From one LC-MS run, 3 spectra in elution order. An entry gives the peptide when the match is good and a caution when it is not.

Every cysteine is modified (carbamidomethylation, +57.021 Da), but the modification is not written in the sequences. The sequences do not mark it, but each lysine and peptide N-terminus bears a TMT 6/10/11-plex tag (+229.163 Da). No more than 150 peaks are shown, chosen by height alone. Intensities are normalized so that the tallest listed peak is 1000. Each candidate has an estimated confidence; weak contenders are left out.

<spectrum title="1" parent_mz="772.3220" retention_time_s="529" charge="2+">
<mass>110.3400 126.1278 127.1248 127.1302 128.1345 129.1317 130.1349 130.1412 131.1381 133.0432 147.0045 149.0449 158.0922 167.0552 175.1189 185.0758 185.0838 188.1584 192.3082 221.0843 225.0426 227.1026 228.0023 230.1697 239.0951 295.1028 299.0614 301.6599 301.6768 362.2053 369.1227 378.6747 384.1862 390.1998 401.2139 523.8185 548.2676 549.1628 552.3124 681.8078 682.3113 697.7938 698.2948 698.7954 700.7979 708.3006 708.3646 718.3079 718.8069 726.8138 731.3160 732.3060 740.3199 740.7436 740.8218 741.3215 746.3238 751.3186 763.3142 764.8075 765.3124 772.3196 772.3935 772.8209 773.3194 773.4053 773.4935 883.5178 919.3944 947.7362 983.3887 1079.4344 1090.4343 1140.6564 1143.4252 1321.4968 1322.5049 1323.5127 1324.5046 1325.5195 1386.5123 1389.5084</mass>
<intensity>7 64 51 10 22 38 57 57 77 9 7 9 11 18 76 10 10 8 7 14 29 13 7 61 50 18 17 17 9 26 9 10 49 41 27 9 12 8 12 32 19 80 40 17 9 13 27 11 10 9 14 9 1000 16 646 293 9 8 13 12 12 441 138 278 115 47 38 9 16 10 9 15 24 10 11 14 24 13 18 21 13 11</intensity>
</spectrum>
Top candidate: CGTCM(+15.99)GACPER
Reliability: 90%
Other candidates: none
Error: +2.9 ppm
Explained intensity: 78%
Order not shown by the fragments: G2-T3, M5-A7, P9-E10
Identified fragments: reporter ion at 126.1278; reporter ion at 127.1248; reporter ion at 127.1302; reporter ion at 128.1345; reporter ion at 129.1317; reporter ion at 130.1349; reporter ion at 130.1412; reporter ion at 131.1381; immonium C(cam) at 133.0432; y1-NH3 at 158.0922; y1 at 175.1189; tag ion at 230.1697; a1 at 362.2053; y3-NH3 at 384.1862; b1 at 390.1998; y3 at 401.2139; b3 at 548.2676; b4 at 708.3006; p-CH4SO(2+) at 740.3199; p-CH4SO(2+) isotope at 740.8218; p-CH4SO(2+) 2nd isotope at 741.3215; p-H2O(2+) at 763.3142; p(2+) at 772.3196; p(2+) isotope at 772.8209; p(2+) 2nd isotope at 773.3194; b7-CH4SO at 919.3944; b7 at 983.3887; y10-CH4SO at 1090.4343; b8 at 1143.4252

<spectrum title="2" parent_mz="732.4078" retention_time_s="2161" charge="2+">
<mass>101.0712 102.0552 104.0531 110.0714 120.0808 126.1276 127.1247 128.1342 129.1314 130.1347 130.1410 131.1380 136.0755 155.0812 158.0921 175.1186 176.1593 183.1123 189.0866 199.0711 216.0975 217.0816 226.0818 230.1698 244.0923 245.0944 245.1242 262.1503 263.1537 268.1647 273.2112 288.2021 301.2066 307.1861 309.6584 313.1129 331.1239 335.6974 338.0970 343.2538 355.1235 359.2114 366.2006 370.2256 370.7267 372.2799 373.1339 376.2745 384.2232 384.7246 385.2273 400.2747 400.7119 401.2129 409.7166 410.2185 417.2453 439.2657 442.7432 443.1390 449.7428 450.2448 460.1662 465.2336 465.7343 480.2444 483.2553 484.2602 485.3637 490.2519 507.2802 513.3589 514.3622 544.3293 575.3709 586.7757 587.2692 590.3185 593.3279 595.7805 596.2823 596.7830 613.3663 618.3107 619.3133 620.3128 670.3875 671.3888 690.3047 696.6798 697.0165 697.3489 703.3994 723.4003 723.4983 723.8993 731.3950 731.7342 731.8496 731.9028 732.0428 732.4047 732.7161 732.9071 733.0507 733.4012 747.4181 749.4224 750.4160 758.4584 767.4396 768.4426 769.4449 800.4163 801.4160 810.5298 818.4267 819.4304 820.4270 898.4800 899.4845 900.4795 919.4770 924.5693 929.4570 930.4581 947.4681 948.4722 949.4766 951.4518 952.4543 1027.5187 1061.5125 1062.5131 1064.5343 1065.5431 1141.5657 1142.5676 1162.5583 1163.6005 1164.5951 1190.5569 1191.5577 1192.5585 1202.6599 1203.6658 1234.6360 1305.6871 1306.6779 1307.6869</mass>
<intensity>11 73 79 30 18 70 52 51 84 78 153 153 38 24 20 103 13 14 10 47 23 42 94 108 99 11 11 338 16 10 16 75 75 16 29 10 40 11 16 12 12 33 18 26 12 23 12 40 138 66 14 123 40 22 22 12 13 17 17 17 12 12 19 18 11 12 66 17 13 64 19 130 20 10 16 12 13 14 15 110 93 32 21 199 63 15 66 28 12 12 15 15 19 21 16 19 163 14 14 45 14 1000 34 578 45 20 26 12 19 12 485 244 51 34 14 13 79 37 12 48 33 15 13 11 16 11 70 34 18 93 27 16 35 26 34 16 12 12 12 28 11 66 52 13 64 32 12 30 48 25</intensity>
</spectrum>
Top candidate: AVLPLSGGYDSR
Reliability: 99%
Other candidates: none
Error: +1.9 ppm
Explained intensity: 45%
Order not shown by the fragments: P4-L5, Y9-D10
Identified fragments: reporter ion at 126.1276; reporter ion at 127.1247; reporter ion at 128.1342; reporter ion at 129.1314; reporter ion at 130.1347; reporter ion at 130.1410; reporter ion at 131.1380; immonium Y at 136.0755; y1-NH3 at 158.0921; y1 at 175.1186; tag ion at 230.1698; y2-NH3 at 245.1242; y2 at 262.1503; y2 isotope at 263.1537; a1 at 273.2112; b1 at 301.2066; a2 at 372.2799; b2 at 400.2747; a3 at 485.3637; b3 at 513.3589; b3 isotope at 514.3622; p-H2O(2+) at 723.4003; b5 at 723.4983; p-H2O(2+) isotope at 723.8993; p(2+) at 732.4047; p(2+) isotope at 732.9071; b6 at 810.5298; b8 at 924.5693; y9 at 951.4518; y9 isotope at 952.4543; y10 at 1064.5343; y10 isotope at 1065.5431; y11 at 1163.6005; y11 isotope at 1164.5951; b10 at 1202.6599; b10 isotope at 1203.6658

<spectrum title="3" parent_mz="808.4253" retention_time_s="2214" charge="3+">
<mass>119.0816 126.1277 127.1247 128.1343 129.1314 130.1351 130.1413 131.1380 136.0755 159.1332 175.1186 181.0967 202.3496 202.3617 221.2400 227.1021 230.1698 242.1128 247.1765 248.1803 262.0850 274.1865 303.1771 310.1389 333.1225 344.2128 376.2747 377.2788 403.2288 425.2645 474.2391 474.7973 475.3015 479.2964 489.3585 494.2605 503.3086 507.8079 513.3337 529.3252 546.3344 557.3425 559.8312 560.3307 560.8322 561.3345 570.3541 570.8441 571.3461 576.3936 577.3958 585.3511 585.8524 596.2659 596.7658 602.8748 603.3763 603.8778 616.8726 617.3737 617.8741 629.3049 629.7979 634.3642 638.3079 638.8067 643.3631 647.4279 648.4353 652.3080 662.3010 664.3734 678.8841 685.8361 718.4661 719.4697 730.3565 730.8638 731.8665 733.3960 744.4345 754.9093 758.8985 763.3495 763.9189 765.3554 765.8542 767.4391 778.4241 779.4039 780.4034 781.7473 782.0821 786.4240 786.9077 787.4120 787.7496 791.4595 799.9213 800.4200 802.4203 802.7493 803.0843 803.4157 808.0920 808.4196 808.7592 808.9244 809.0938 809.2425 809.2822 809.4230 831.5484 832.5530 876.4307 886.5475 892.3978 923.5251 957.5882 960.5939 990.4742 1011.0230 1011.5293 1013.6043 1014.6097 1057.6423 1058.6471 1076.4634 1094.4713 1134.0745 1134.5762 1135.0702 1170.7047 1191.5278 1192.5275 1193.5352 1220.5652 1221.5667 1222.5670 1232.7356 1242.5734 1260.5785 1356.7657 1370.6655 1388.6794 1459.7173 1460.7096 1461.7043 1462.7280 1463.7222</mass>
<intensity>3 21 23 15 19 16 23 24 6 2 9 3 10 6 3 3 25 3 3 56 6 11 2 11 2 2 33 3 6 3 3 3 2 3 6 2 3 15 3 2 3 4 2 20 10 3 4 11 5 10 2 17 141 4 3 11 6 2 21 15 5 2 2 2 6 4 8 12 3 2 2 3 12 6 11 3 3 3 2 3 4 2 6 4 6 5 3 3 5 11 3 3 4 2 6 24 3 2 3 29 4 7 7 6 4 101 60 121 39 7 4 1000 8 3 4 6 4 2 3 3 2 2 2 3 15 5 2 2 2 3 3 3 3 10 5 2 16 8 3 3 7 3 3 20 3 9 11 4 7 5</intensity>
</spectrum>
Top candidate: ENGM(+15.99)TINEMTPELAASLK
Reliability: 60%
Other candidates: ENGMTINEM(+15.99)TPELAASLK [25%]
Protein's organism: Oceanidesulfovibrio marinus
Identified fragments (top candidate): reporter ion at 126.1277; reporter ion at 127.1247; reporter ion at 128.1343; reporter ion at 129.1314; reporter ion at 130.1351; reporter ion at 130.1413; reporter ion at 131.1380; tag ion at 230.1698; y1 at 376.2747; y1 isotope at 377.2788; y2 at 489.3585; y8(2+) at 529.3252; y9-H2O(2+) at 570.8441; y9-H2O(2+) isotope at 571.3461; y3 at 576.3936; y3 isotope at 577.3958; y4 at 647.4279; y4 isotope at 648.4353; y5 at 718.4661; y5 isotope at 719.4697; p-H2O(3+) at 802.4203; p-NH3(3+) at 802.7493; p-NH3(3+) isotope at 803.0843; p-NH3(3+) 2nd isotope at 803.4157; p(3+) at 808.4196; p(3+) isotope at 808.7592; p(3+) 2nd isotope at 809.0938; y6 at 831.5484; y6 isotope at 832.5530; y7 at 960.5939; y8 at 1057.6423; y8 isotope at 1058.6471

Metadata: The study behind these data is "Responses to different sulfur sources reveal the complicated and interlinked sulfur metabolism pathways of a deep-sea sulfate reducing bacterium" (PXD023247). Sample from Oceanidesulfovibrio marinus. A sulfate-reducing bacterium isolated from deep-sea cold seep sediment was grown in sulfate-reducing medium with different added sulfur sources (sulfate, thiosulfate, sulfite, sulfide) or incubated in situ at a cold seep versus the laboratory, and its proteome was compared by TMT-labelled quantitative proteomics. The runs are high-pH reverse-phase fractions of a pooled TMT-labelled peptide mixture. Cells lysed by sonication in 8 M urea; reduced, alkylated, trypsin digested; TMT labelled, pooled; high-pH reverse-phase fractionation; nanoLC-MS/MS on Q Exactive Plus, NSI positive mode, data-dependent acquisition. Conditions of this sample: run type: fraction series; strain: CS1; material: cells. Proteins were digested with trypsin. Instrument: Q Exactive Plus, HCD.